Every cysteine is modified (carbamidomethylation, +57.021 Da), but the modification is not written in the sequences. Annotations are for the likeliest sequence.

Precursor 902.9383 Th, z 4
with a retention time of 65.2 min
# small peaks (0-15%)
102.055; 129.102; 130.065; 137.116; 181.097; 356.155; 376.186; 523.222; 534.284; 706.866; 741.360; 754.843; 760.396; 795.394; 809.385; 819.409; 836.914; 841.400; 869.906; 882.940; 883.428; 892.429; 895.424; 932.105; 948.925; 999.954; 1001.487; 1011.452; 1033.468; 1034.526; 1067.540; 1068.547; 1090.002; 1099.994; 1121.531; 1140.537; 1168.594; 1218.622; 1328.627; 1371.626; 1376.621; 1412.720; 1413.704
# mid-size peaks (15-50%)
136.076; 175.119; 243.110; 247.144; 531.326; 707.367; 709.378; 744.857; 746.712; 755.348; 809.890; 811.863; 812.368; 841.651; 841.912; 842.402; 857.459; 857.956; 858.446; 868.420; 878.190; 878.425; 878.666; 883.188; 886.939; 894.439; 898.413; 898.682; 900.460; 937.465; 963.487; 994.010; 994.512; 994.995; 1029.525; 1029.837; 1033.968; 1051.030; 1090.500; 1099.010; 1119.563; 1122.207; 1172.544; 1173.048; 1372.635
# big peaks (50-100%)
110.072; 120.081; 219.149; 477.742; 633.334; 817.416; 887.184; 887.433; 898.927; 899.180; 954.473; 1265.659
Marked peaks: 175.119 y1 +R, 531.326 y4 +EVK, 760.396 y6 +ND, 817.416 y7 +G, 954.473 y8 +H, 477.742 y8^2, 534.284 y9^2 +I, 1168.594 y10 +T, 1265.659 y11 +P, 633.334 y11^2, 1412.720 y12 +F, 706.866 y12^2, 857.459 y15^2 +TSL, 937.465 y16^2 +C, 994.010 y17^2 +L, 1051.030 y18^2 +N, 1119.563 y19^2 +H, 746.712 y19^3, 1121.531 y28^3, 841.400 y28^4, 247.144 b2 +VF, 376.186 b3 +E, 523.222 b4 +M(+15.99), 1371.626 b11, 754.843 b12^2 +H, 811.863 b13^2 +N, 868.420 b14^2 +L, 1099.010 b18^2, 1172.544 b19^2 +F, 1033.468 b17-H2O^2, 1090.002 b18-H2O^2, 1090.500 b18-NH3^2, 219.149 a2, 886.939 parent-CH4SO^4, 898.682 parent-NH3^4, 102.055 imm. E, 110.072 imm. H, 120.081 imm. F, 136.076 imm. Y, 707.367 y12^2 M+1, 755.348 b12^2 M+1, 812.368 b13^2 M+1, 841.651 y28^4 M+1, 857.956 y15^2 M+1, 887.184 parent-CH4SO^4 M+1, 887.433 parent-CH4SO^4 M+2, 898.927 parent-NH3^4 M+1, 899.180 parent-NH3^4 M+2, 994.512 y17^2 M+1, 1033.968 b17-H2O^2 M+1, 1173.048 b19^2 M+1, 1372.635 b11 M+1
First choice: VFEM(+15.99)SQDKNLYHNLCTSLFPTIHGNDEVKR, 0.99
Modifications: oxidation on M4 | Precursor mass error: +1.5 ppm | Explained intensity: 70% | Protein's organism: Homo sapiens | Observed mass: 3607.724 Da

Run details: The sample analysed here came from Homo sapiens. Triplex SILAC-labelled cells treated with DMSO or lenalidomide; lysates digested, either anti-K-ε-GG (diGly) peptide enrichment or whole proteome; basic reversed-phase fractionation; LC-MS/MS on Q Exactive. Digestion protease: trypsin. Tandem mass spectra were obtained by HCD.